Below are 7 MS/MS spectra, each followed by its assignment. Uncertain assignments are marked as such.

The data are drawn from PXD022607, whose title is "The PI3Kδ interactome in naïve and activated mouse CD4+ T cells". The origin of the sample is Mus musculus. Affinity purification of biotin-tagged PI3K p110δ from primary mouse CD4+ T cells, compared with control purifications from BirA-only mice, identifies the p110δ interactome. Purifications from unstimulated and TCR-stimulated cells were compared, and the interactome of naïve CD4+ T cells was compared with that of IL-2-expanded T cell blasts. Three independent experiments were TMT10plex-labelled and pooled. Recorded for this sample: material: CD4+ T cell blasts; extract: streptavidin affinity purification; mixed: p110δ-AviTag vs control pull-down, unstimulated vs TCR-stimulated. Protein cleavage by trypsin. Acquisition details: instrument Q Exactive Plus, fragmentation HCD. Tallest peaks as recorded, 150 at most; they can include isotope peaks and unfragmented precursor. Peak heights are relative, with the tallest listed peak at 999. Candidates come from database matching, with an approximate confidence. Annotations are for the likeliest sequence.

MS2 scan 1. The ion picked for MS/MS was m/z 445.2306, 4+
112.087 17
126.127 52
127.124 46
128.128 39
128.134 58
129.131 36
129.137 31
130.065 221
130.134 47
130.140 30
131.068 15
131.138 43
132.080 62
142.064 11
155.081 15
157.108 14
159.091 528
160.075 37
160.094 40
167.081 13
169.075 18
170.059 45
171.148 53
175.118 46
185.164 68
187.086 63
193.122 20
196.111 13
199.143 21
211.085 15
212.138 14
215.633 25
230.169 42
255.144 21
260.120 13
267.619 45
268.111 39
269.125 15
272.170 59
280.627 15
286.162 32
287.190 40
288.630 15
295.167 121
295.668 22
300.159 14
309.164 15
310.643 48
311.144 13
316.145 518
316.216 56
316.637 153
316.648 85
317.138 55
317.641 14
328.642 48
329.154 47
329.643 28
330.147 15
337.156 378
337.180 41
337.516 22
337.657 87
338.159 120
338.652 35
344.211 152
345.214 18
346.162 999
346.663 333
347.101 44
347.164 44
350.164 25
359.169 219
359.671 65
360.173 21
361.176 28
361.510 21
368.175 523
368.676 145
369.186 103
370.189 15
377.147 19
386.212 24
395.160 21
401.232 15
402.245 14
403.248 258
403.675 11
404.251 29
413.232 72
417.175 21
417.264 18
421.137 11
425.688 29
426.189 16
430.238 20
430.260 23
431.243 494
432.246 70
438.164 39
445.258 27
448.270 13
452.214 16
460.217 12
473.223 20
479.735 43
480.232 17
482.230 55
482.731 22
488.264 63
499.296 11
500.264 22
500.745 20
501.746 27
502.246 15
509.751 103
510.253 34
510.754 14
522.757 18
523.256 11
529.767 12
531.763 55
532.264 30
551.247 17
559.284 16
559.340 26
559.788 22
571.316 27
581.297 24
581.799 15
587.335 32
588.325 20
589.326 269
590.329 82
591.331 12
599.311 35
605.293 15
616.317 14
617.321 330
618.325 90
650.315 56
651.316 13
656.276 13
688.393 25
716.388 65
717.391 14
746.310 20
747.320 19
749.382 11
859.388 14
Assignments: -
Putative peptide: unknown

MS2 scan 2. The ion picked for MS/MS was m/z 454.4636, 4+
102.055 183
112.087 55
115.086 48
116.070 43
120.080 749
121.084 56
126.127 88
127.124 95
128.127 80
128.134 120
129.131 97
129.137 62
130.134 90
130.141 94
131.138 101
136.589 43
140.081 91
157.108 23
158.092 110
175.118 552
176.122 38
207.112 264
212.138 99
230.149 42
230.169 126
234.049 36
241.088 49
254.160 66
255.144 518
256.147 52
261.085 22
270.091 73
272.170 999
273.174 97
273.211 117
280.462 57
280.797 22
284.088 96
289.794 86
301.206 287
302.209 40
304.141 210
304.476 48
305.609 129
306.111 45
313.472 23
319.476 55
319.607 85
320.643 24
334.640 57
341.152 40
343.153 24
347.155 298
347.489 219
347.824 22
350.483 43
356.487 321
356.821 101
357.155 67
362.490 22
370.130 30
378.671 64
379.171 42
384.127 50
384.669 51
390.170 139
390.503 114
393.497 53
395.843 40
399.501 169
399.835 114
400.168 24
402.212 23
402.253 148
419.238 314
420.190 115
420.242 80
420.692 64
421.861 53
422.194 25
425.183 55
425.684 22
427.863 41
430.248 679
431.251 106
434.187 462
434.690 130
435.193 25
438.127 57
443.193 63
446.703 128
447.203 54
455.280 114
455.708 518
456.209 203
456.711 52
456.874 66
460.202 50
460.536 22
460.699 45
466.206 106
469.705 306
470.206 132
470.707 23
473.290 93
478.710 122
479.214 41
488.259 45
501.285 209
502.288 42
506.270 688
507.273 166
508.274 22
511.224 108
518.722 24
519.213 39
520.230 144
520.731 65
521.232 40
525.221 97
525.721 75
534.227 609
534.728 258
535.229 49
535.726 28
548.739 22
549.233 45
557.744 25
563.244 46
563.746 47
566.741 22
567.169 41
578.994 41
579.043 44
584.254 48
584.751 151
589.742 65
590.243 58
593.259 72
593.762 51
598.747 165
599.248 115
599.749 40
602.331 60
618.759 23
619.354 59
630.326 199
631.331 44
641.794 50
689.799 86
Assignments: 102.055 -> E immonium; 112.087 -> R-NH3 immonium; 120.080 -> F immonium; 121.084 -> F immonium iso1; 126.127 -> reporter ion; 127.124 -> reporter ion; 128.127 -> reporter ion; 128.134 -> reporter ion; 129.131 -> reporter ion; 129.137 -> reporter ion; 130.134 -> reporter ion; 130.141 -> reporter ion; 131.138 -> reporter ion; 136.589 -> y2++; 157.108 -> y1-H2O; 158.092 -> y1-NH3; 175.118 -> y1; 176.122 -> y1 iso1; 230.169 -> tag ion; 254.160 -> y2-H2O; 255.144 -> y2-NH3; 256.147 -> y2-NH3 iso1; 272.170 -> y2; 273.174 -> y2 iso1; 273.211 -> a1; 301.206 -> b1; 302.209 -> b1 iso1; 347.155 -> y12++++; 402.212 -> y3-NH3; 402.253 -> a2; 419.238 -> y3; 420.242 -> y3 iso1; 430.248 -> b2; 431.251 -> b2 iso1; 438.127 -> AQAE(+37.95) internal; 473.290 -> a3; 488.259 -> y4-H2O; 501.285 -> b3; 502.288 -> b3 iso1; 506.270 -> y4; 507.273 -> y4 iso1; 508.274 -> y4 iso2; 548.739 -> y9-H2O++; 549.233 -> y9-NH3++; 557.744 -> y9++; 584.254 -> y10-H2O++; 584.751 -> y10-NH3++; 593.259 -> y10++; 593.762 -> y10++ iso1; 602.331 -> y5-NH3; 619.354 -> y5; 630.326 -> b4; 631.331 -> b4 iso1
Putative peptide: (+229.16)-AEAEAQAEELSFPR, carrying a calcium ion in place of two protons (+37.947 Da) at an undetermined site
Assignment confidence: 90%

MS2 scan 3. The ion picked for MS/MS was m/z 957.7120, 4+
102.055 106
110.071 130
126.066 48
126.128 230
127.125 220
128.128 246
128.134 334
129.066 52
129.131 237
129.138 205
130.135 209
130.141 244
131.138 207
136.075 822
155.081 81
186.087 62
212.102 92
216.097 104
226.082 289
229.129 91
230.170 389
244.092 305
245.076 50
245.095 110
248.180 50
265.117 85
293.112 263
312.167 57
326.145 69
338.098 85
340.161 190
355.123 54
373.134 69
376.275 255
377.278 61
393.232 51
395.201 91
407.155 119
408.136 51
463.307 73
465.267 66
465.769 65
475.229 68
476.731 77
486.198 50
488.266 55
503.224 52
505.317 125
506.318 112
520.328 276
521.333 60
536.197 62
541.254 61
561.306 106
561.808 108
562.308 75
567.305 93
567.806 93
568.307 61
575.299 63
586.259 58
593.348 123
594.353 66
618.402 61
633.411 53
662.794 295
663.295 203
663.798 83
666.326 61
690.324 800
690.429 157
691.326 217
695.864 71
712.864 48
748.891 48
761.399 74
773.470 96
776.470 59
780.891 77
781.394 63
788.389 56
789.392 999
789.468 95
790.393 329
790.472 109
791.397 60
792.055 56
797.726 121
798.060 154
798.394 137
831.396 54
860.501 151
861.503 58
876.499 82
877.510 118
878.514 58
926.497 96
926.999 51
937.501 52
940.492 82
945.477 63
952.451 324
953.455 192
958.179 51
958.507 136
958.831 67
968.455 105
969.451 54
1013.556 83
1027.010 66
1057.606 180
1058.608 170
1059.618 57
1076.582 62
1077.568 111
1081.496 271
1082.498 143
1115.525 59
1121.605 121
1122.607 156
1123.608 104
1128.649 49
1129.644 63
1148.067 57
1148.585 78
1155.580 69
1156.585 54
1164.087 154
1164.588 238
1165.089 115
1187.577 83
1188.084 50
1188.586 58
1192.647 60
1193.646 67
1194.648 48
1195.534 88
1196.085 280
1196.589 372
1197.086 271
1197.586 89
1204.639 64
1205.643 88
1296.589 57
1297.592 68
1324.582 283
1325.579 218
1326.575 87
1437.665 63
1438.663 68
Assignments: 102.055 -> E immonium; 110.071 -> H immonium; 126.128 -> reporter ion; 127.125 -> reporter ion; 128.128 -> reporter ion; 128.134 -> reporter ion; 129.131 -> reporter ion; 129.138 -> reporter ion; 130.135 -> reporter ion; 130.141 -> reporter ion; 131.138 -> reporter ion; 136.075 -> Y immonium; 155.081 -> PG internal; 186.087 -> GQ internal; 212.102 -> PGG internal; 216.097 -> TN internal; 226.082 -> EN-H2O internal; 230.170 -> tag ion; 244.092 -> EN internal; 245.095 -> EN internal iso1; 265.117 -> YT internal; 293.112 -> YE internal; 340.161 -> PGGQ internal; 355.123 -> ENE-H2O internal; 373.134 -> ENE internal; 376.275 -> y1; 377.278 -> y1 iso1; 407.155 -> YEN internal; 463.307 -> y2; 488.266 -> b3; 503.224 -> PGGQY internal; 520.328 -> y3; 521.333 -> y3 iso1; 536.197 -> YENE internal; 575.299 -> b4; 633.411 -> y4; 690.324 -> b5; 690.429 -> y5; 691.326 -> b5 iso1; 761.399 -> a6; 780.891 -> y12++; 781.394 -> y12++ iso1; 789.392 -> b6; 790.393 -> b6 iso1; 791.397 -> b6 iso2; 797.726 -> y20+++; 798.060 -> y20+++ iso1; 798.394 -> y20+++ iso2; 940.492 -> y7; 952.451 -> b7; 953.455 -> b7 iso1; 1081.496 -> b8; 1082.498 -> b8 iso1; 1148.585 -> y9; 1187.577 -> y20-NH3++; 1188.084 -> y20-NH3++ iso1; 1188.586 -> y20-NH3++ iso2; 1195.534 -> b9; 1196.085 -> y20++; 1196.589 -> y20++ iso1; 1197.086 -> y20++ iso2; 1197.586 -> y20++ iso3; 1296.589 -> a10; 1297.592 -> a10 iso1; 1324.582 -> b10; 1325.579 -> b10 iso1; 1326.575 -> b10 iso2; 1437.665 -> b11; 1438.663 -> b11 iso1
Putative peptide: (+229.16)-SGNSDVYENEIPGGQYTNLHFQAHSM(+31.99)GLGSK(+229.16)
Assignment confidence: 90%
Mods: a TMT 6/10/11-plex tag on the N-terminus, dioxidation on M26 and a TMT 6/10/11-plex tag on K31 | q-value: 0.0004

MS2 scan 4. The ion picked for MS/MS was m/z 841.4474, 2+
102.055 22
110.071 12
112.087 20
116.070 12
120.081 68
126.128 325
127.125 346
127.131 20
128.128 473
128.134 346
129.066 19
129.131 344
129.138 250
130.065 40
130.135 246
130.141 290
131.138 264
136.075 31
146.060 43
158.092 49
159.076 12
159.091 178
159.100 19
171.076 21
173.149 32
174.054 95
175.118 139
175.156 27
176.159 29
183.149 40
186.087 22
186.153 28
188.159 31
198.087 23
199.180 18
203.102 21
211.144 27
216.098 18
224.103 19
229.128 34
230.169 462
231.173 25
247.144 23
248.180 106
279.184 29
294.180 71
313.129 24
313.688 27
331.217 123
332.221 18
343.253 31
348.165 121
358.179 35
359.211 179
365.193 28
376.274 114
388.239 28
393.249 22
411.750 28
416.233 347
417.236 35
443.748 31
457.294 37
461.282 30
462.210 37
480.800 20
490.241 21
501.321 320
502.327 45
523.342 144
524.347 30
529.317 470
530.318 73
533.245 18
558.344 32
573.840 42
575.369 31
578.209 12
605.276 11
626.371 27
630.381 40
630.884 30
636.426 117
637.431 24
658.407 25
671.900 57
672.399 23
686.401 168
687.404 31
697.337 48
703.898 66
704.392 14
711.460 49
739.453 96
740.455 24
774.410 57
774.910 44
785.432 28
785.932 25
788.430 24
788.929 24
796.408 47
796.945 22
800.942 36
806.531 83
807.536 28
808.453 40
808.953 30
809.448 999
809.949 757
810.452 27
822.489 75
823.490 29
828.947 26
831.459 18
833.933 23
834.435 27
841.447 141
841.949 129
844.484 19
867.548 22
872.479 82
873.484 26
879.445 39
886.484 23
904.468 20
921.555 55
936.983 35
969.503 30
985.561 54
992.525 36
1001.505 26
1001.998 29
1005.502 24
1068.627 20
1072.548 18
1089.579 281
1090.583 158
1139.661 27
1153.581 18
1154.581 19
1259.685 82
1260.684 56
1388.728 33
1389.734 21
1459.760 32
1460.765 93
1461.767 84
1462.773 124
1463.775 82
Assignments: 102.055 -> E immonium; 112.087 -> R-NH3 immonium; 120.081 -> F immonium; 126.128 -> reporter ion; 127.125 -> reporter ion; 127.131 -> reporter ion; 128.128 -> reporter ion; 128.134 -> reporter ion; 129.131 -> reporter ion; 129.138 -> reporter ion; 130.135 -> reporter ion; 130.141 -> reporter ion; 131.138 -> reporter ion; 158.092 -> y1-NH3; 159.091 -> W immonium; 175.118 -> y1; 230.169 -> tag ion; 231.173 -> tag ion iso1; 331.217 -> a1; 332.221 -> a1 iso1; 348.165 -> y2-NH3; 358.179 -> PLM(+15.99) internal; 359.211 -> b1; 365.193 -> y2; 388.239 -> a2; 416.233 -> b2; 417.236 -> b2 iso1; 462.210 -> y3-NH3; 501.321 -> a3; 502.327 -> a3 iso1; 529.317 -> b3; 530.318 -> b3 iso1; 533.245 -> y4-NH3; 626.371 -> b4; 697.337 -> y5; 711.460 -> a5; 739.453 -> b5; 740.455 -> b5 iso1; 796.408 -> y6; 809.448 -> p-CH4SO++; 809.949 -> p-CH4SO++ iso1; 810.452 -> p-CH4SO++ iso2; 822.489 -> b6-CH4SO; 823.490 -> b6-CH4SO iso1; 841.447 -> p++; 841.949 -> p++ iso1; 879.445 -> y7-CH4SO; 886.484 -> b6; 921.555 -> b7-CH4SO; 985.561 -> b7; 992.525 -> y8-CH4SO; 1068.627 -> b8-CH4SO; 1089.579 -> y9-CH4SO; 1090.583 -> y9-CH4SO iso1; 1139.661 -> b9-CH4SO; 1153.581 -> y9; 1154.581 -> y9 iso1; 1259.685 -> y11-CH4SO; 1260.684 -> y11-CH4SO iso1
Putative peptide: (+229.16)-EGLPLM(+15.99)VFANW(+3.99)R
Assignment confidence: 90%
Mods: a TMT 6/10/11-plex tag on the N-terminus, oxidation on M6 and oxidation to kynurenine on W11 | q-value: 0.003 | Species: Mus musculus

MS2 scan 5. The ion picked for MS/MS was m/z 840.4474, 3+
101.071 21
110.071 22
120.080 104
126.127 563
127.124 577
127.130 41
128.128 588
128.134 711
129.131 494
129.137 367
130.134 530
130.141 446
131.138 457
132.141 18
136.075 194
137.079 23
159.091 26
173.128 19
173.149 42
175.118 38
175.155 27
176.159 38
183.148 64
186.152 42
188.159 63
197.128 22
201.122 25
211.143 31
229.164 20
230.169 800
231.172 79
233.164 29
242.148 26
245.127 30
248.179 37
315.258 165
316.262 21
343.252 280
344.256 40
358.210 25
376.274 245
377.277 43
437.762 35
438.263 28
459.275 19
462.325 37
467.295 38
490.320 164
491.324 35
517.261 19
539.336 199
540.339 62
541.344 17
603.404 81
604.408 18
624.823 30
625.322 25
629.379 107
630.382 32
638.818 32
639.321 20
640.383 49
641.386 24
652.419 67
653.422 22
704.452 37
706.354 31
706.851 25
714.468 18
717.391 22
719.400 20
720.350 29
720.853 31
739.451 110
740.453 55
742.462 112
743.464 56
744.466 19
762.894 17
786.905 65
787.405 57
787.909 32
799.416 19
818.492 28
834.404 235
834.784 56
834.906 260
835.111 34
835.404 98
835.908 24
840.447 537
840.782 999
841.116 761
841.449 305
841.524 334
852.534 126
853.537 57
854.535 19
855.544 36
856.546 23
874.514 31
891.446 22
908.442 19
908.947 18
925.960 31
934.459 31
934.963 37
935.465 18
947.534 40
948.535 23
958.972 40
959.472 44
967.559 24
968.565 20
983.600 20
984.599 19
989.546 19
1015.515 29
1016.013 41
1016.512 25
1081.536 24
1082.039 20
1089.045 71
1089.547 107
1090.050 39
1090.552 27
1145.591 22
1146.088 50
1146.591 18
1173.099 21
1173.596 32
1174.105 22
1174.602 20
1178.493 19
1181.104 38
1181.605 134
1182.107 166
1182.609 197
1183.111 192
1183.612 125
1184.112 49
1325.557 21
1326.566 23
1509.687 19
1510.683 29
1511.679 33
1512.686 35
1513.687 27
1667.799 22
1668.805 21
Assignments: 120.080 -> F immonium; 126.127 -> reporter ion; 127.124 -> reporter ion; 127.130 -> reporter ion; 128.128 -> reporter ion; 128.134 -> reporter ion; 129.131 -> reporter ion; 129.137 -> reporter ion; 130.134 -> reporter ion; 130.141 -> reporter ion; 131.138 -> reporter ion; 132.141 -> reporter ion iso1; 136.075 -> Y immonium; 137.079 -> Y immonium iso1; 230.169 -> tag ion; 231.172 -> tag ion iso1; 315.258 -> a1; 316.262 -> a1 iso1; 343.252 -> b1; 344.256 -> b1 iso1; 376.274 -> y1; 377.277 -> y1 iso1; 462.325 -> a2; 490.320 -> b2; 491.324 -> b2 iso1; 539.336 -> y2; 540.339 -> y2 iso1; 541.344 -> y2 iso2; 603.404 -> b3; 604.408 -> b3 iso1; 652.419 -> y3; 653.422 -> y3 iso1; 704.452 -> b4; 739.451 -> y4; 740.453 -> y4 iso1; 786.905 -> y11++; 787.405 -> y11++ iso1; 787.909 -> y11++ iso2; 818.492 -> b5; 840.447 -> p+++; 840.782 -> p+++ iso1; 841.116 -> p+++ iso2; 841.449 -> p+++ iso3; 852.534 -> y5; 853.537 -> y5 iso1; 854.535 -> y5 iso2; 908.442 -> y13++; 908.947 -> y13++ iso1; 947.534 -> b6; 948.535 -> b6 iso1; 958.972 -> y14++; 959.472 -> y14++ iso1; 989.546 -> y6; 1015.515 -> y15++; 1016.013 -> y15++ iso1; 1016.512 -> y15++ iso2; 1089.045 -> y16++; 1089.547 -> y16++ iso1; 1090.050 -> y16++ iso2; 1090.552 -> y16++ iso3; 1667.799 -> b12; 1668.805 -> b12 iso1
Putative peptide: (+229.16)-LFLTNESGYYLDISLYK(+229.16) with a sodium ion in place of a proton (+21.982 Da); the site is not settled
Assignment confidence: 90%
Species: Mus musculus

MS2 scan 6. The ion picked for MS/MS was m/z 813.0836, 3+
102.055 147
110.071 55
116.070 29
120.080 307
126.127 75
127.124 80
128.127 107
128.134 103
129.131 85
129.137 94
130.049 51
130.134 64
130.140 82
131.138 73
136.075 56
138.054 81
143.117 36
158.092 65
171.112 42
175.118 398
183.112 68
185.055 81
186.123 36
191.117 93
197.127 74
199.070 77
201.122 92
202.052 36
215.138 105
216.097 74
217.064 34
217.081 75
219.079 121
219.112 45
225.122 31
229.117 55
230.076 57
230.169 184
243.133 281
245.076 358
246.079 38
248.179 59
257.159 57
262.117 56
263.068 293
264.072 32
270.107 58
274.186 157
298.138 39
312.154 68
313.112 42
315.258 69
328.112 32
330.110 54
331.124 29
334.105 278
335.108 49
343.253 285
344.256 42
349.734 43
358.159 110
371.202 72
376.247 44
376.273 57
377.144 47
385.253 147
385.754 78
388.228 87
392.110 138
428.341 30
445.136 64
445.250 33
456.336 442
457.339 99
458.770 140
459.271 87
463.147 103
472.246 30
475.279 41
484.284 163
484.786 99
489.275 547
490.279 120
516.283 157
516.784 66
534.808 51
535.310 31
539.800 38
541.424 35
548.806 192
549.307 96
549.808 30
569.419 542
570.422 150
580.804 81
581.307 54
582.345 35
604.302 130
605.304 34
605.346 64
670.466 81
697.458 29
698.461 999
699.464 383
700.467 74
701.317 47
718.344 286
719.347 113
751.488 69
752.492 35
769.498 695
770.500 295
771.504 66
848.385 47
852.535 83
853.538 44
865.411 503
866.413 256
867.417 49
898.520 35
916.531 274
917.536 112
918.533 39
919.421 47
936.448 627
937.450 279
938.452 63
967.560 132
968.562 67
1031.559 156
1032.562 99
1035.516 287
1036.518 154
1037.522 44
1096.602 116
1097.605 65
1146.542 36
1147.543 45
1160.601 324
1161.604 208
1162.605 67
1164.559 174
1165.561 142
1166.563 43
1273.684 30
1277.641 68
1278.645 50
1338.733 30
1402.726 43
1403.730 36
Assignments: 102.055 -> E immonium; 120.080 -> F immonium; 126.127 -> reporter ion; 127.124 -> reporter ion; 128.127 -> reporter ion; 128.134 -> reporter ion; 129.131 -> reporter ion; 129.137 -> reporter ion; 130.134 -> reporter ion; 130.140 -> reporter ion; 131.138 -> reporter ion; 143.117 -> VA-CO internal; 158.092 -> y1-NH3; 171.112 -> VA internal; 175.118 -> y1; 191.117 -> AF-CO internal; 199.070 -> N(+0.98)T-H2O internal; 201.122 -> EV-CO internal; 215.138 -> LE-CO internal; 216.097 -> TN internal; 217.081 -> N(+0.98)T internal; 219.079 -> AM(+15.99) internal; 219.112 -> AF internal; 225.122 -> LE-H2O internal; 229.117 -> EV internal; 230.076 -> NN(+0.98) internal; 230.169 -> tag ion; 243.133 -> LE internal; 245.076 -> DE internal; 246.079 -> DE internal iso1; 257.159 -> y2-NH3; 262.117 -> FN internal; 263.068 -> M(+15.99)D internal; 264.072 -> M(+15.99)D internal iso1; 274.186 -> y2; 313.112 -> NN(+0.98)T-H2O internal; 315.258 -> a1; 331.124 -> NN(+0.98)T internal; 334.105 -> AM(+15.99)D internal; 335.108 -> AM(+15.99)D internal iso1; 343.253 -> b1; 344.256 -> b1 iso1; 358.159 -> DEL internal; 371.202 -> y3-NH3; 377.144 -> FNN(+0.98) internal; 388.228 -> y3; 392.110 -> M(+15.99)DE internal; 428.341 -> a2; 456.336 -> b2; 457.339 -> b2 iso1; 463.147 -> EAM(+15.99)D internal; 472.246 -> y4-NH3; 489.275 -> y4; 490.279 -> y4 iso1; 541.424 -> a3; 569.419 -> b3; 570.422 -> b3 iso1; 604.302 -> y5; 605.304 -> y5 iso1; 670.466 -> a4; 698.461 -> b4; 699.464 -> b4 iso1; 700.467 -> b4 iso2; 701.317 -> y6-NH3; 718.344 -> y6; 719.347 -> y6 iso1; 751.488 -> b5-H2O; 752.492 -> b5-H2O iso1; 769.498 -> b5; 770.500 -> b5 iso1; 771.504 -> b5 iso2; 848.385 -> y7-NH3; 852.535 -> b6-CH4SO; 853.538 -> b6-CH4SO iso1; 865.411 -> y7; 866.413 -> y7 iso1; 867.417 -> y7 iso2; 898.520 -> b6-H2O; 916.531 -> b6; 917.536 -> b6 iso1; 918.533 -> b6 iso2; 919.421 -> y8-NH3; 936.448 -> y8; 937.450 -> y8 iso1; 938.452 -> y8 iso2; 967.560 -> b7-CH4SO; 968.562 -> b7-CH4SO iso1; 1031.559 -> b7; 1032.562 -> b7 iso1; 1035.516 -> y9; 1036.518 -> y9 iso1; 1037.522 -> y9 iso2; 1096.602 -> b8-CH4SO; 1097.605 -> b8-CH4SO iso1; 1146.542 -> y10-H2O; 1147.543 -> y10-H2O iso1; 1160.601 -> b8; 1161.604 -> b8 iso1; 1162.605 -> b8 iso2; 1164.559 -> y10; 1165.561 -> y10 iso1; 1166.563 -> y10 iso2; 1273.684 -> b9; 1277.641 -> y11; 1278.645 -> y11 iso1; 1338.733 -> b10-CH4SO; 1402.726 -> b10; 1403.730 -> b10 iso1
Putative peptide: (+229.16)-LLLEAM(+15.99)DELEVAFNN(+0.98)TNVR
Assignment confidence: 99%
Mods: a TMT 6/10/11-plex tag on the N-terminus, oxidation on M6 and deamidation on N15 | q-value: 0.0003 | Species: Mus musculus

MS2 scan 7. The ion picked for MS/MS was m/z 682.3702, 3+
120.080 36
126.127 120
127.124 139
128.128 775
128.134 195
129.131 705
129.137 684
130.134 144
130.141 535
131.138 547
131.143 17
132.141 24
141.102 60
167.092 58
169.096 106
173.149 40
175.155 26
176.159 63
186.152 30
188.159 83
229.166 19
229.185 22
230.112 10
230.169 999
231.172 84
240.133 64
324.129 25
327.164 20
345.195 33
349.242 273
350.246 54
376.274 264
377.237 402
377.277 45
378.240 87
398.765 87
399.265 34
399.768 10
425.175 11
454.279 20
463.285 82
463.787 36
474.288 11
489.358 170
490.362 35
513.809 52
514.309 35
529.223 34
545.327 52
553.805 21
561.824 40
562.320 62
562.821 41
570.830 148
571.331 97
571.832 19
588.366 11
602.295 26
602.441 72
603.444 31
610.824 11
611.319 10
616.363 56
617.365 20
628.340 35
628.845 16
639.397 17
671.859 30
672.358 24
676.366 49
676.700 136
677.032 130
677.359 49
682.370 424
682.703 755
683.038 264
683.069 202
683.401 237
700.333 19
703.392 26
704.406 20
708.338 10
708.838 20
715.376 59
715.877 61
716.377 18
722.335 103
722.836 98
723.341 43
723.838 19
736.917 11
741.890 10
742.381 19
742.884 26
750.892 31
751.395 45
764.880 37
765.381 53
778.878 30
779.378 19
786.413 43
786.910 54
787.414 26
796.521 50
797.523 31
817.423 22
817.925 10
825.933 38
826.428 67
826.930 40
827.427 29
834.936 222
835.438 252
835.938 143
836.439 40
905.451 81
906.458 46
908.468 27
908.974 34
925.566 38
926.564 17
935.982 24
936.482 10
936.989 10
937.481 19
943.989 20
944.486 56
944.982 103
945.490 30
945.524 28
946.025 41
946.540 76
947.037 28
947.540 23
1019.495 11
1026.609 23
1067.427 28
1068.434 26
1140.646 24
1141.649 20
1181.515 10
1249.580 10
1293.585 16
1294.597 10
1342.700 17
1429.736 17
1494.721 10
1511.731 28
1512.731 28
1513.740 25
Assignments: 120.080 -> F immonium; 126.127 -> reporter ion; 127.124 -> reporter ion; 128.128 -> reporter ion; 128.134 -> reporter ion; 129.131 -> reporter ion; 129.137 -> reporter ion; 130.134 -> reporter ion; 130.141 -> reporter ion; 131.138 -> reporter ion; 131.143 -> reporter ion; 132.141 -> reporter ion iso1; 141.102 -> PA-CO internal; 169.096 -> PA internal; 230.112 -> AAS internal; 230.169 -> tag ion; 231.172 -> tag ion iso1; 240.133 -> PAA internal; 324.129 -> EH(+57.02) internal; 327.164 -> PAAS internal; 349.242 -> a1; 350.246 -> a1 iso1; 376.274 -> y1; 377.237 -> b1; 377.277 -> y1 iso1; 378.240 -> b1 iso1; 398.765 -> y4++; 399.265 -> y4++ iso1; 399.768 -> y4++ iso2; 425.175 -> TEH(+57.02) internal; 454.279 -> y5-H2O++; 463.285 -> y5++; 463.787 -> y5++ iso1; 474.288 -> b2; 489.358 -> y2; 490.362 -> y2 iso1; 513.809 -> y6++; 514.309 -> y6++ iso1; 529.223 -> PAASSD internal; 545.327 -> b3; 561.824 -> y7-H2O++; 562.320 -> y7-NH3++; 562.821 -> y7-NH3++ iso1; 570.830 -> y7++; 571.331 -> y7++ iso1; 571.832 -> y7++ iso2; 588.366 -> a4; 602.441 -> y3; 603.444 -> y3 iso1; 616.363 -> b4; 617.365 -> b4 iso1; 628.340 -> y8++; 628.845 -> y8++ iso1; 671.859 -> y9++; 672.358 -> y9++ iso1; 676.366 -> p-H2O+++; 676.700 -> p-NH3+++; 677.032 -> p-NH3+++ iso1; 682.370 -> p+++; 682.703 -> p+++ iso1; 683.038 -> p+++ iso2; 703.392 -> b5; 715.376 -> y10++; 715.877 -> y10++ iso1; 716.377 -> y10++ iso2; 722.335 -> b11++; 722.836 -> b11++ iso1; 723.341 -> b11++ iso2; 723.838 -> b11++ iso3; 741.890 -> y11-H2O++; 742.381 -> y11-NH3++; 742.884 -> y11-NH3++ iso1; 750.892 -> y11++; 751.395 -> y11++ iso1; 778.878 -> b12++; 779.378 -> b12++ iso1; 786.413 -> y12++; 786.910 -> y12++ iso1; 787.414 -> y12++ iso2; 796.521 -> y4; 797.523 -> y4 iso1; 825.933 -> y13-H2O++; 826.428 -> y13-H2O++ iso1; 826.930 -> y13-H2O++ iso2; 827.427 -> y13-H2O++ iso3; 834.936 -> y13++; 835.438 -> y13++ iso1; 835.938 -> y13++ iso2; 836.439 -> y13++ iso3; 905.451 -> b7; 906.458 -> b7 iso1; 925.566 -> y5; 926.564 -> y5 iso1; 1019.495 -> b8; 1026.609 -> y6; 1140.646 -> y7; 1141.649 -> y7 iso1; 1249.580 -> b10; 1342.700 -> y9; 1429.736 -> y10
Putative peptide: (+229.16)-FPAASSDNTEH(+57.02)LIK(+229.16)
Assignment confidence: 90%
Mods: a TMT 6/10/11-plex tag on the N-terminus, carbamidomethylation on H11 and a TMT 6/10/11-plex tag on K14 | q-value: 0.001 | Species: Mus musculus